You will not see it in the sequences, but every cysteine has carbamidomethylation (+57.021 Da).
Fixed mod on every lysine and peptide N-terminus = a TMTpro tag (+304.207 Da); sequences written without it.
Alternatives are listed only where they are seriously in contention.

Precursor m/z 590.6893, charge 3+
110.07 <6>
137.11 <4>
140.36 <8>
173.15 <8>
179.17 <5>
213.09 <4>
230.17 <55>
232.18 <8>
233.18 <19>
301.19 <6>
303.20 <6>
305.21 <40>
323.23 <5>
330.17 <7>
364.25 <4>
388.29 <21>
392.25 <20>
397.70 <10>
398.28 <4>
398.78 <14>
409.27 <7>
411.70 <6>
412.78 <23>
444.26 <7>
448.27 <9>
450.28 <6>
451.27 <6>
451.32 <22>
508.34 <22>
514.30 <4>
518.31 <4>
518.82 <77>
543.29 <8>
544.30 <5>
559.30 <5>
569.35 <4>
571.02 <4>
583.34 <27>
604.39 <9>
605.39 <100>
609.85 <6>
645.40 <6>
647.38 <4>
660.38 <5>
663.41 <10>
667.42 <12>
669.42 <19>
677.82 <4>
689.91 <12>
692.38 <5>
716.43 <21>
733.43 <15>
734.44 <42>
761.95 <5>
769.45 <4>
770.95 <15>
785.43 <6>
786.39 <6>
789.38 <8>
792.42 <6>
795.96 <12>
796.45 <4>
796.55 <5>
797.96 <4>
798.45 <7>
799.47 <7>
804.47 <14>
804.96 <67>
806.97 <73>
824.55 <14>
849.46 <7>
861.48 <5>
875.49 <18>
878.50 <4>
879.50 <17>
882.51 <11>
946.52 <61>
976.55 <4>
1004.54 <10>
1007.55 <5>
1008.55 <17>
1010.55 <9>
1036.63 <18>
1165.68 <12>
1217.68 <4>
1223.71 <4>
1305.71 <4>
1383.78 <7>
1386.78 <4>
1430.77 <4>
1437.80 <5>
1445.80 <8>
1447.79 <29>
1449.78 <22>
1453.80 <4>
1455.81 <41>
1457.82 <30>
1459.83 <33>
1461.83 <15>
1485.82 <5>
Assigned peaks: 605.39 y3+ | 518.82 b4++ | 946.52 y6+ | 734.44 y4+ | 305.21 intact tag | 583.34 b5++ | 412.78 b2++ | 508.34 y2+ | 451.32 y1+ | 716.43 y4-H2O+ | 392.25 b1+ | 1036.63 b4+ | 824.55 b2+ | 689.91 y7++ | 1165.68 b5+ | 849.46 y5+ | 303.20 y3++ | 660.38 b7++ | 796.55 a2+ | 364.25 a1+
Hits: {"SKPDEPGK": "high"}
PTMs: only the fixed ones
Molecular formula: C60[13C]21H135N13[15N]6O23
Intensity explained: 37%
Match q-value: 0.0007
Species: Homo sapiens
Order not shown by the fragments: none

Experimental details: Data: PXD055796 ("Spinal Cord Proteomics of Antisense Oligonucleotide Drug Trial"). Sampled organism(s): Homo sapiens. Recorded for this sample: run type: fraction series; material: spinal cord tissue; extract: high-pH reversed-phase peptide fraction; fraction: 87. The protease used was trypsin. Instrument and fragmentation method: Orbitrap Astral, HCD.